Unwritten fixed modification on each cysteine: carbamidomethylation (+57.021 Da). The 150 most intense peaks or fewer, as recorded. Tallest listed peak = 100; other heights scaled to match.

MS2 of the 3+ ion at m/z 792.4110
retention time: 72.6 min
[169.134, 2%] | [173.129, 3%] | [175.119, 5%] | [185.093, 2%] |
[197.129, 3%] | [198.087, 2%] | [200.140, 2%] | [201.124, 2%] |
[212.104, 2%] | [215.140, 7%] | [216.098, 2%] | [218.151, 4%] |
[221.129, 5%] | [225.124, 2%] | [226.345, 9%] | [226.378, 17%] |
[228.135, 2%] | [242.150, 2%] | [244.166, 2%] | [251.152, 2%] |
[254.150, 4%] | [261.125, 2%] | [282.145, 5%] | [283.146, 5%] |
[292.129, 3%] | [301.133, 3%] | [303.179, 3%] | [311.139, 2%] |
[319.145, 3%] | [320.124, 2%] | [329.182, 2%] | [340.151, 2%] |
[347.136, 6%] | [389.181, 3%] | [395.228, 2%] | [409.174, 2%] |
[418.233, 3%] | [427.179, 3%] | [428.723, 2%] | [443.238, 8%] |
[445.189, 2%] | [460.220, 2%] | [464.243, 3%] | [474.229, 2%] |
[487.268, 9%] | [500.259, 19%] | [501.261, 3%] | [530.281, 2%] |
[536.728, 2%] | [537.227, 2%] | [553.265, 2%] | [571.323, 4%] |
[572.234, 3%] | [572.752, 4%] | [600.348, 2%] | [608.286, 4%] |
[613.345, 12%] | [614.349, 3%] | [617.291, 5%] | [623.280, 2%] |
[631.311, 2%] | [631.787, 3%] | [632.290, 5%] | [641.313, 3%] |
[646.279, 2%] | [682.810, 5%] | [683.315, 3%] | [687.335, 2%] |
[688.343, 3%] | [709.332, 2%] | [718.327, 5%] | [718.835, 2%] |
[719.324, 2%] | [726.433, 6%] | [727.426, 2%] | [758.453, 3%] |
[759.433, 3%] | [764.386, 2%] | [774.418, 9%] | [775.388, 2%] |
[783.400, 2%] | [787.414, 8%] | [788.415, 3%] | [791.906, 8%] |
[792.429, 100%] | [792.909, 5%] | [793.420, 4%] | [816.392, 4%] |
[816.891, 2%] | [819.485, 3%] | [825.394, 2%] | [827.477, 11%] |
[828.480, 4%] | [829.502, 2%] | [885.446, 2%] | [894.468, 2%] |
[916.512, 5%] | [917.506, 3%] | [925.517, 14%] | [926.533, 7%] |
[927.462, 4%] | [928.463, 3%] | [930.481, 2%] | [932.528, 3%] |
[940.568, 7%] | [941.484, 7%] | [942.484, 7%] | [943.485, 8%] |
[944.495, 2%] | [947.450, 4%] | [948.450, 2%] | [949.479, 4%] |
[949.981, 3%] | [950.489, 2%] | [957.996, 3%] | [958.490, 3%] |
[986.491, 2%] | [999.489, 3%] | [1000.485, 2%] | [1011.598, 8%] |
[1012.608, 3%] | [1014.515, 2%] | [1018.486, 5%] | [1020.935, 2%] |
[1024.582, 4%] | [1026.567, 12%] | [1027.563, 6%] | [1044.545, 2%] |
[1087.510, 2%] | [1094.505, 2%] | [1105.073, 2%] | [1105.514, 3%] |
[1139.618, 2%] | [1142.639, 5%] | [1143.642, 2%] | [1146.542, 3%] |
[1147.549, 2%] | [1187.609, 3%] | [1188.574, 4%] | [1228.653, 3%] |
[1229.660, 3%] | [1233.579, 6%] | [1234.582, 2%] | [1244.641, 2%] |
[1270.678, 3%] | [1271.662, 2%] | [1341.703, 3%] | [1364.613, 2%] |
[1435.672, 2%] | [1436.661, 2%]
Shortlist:
- RLEMTGVCASQMALTLLGGPNR - probable
Mods: only the fixed ones
Chemical formula: C98H171N31O31S3
Backbone bonds with an ion: 15 of 21
Protein: Enhancer of mRNA-decapping protein 3 (EDC3, Q96F86)
Organism: Homo sapiens
Observed mass: 2374.211 Da
Identified fragments:
* 175.119 = y1 +R
* 443.238 = y4 +GPN
* 500.259 = y5 +G
* 613.345 = y6 +L
* 726.433 = y7 +L
* 827.477 = y8 +T
* 940.568 = y9 +L
* 1011.598 = y10 +A
* 1142.639 = y11 +M
* 1270.678 = y12 +Q
* 530.281 = b4
* 688.343 = b6 +TG
* 787.414 = b7 +V
* 947.450 = b8 +C
* 474.229 = b8++
* 1018.486 = b9 +A
* 1105.514 = b10 +S
* 553.265 = b10++
* 1233.579 = b11 +Q
* 617.291 = b11++
* 1364.613 = b12 +M
* 682.810 = b12++
* 1435.672 = b13 +A
* 718.327 = b13++
* 825.394 = b15++ +LT
* 1087.510 = b10-H2O
* 608.286 = b11-H2O++
* 709.332 = b13-H2O++
* 816.392 = b15-H2O++
* 957.996 = b18-H2O++
* 986.491 = b19-H2O++
* 212.104 = internal GGP
* 228.135 = internal LGG
* 501.261 = y5 13C
* 614.349 = y6 13C
* 683.315 = b12++ 13C
* 718.835 = b13++ 13C
* 788.415 = b7 13C
* 816.891 = b15-H2O++ 13C
* 828.480 = y8 13C
* 948.450 = b8 13C
* 958.490 = b18-H2O++ 13C
* 1012.608 = y10 13C
* 1143.642 = y11 13C
* 1234.582 = b11 13C
Probable co-eluting peptide: ELDSITPEVLPGWK, 2+, precursor 792.42. Ions: y4 487.268, y5 600.348, y8 925.517, y9 1026.567, y12 1341.703

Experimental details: The sample material stems from Homo sapiens. Experimental condition: strain: MCF7; material: cells; extract: pan-14-3-3 immunoprecipitation. Proteolysis: trypsin. Fragment spectra were generated by HCD and measured on Orbitrap Exploris 480.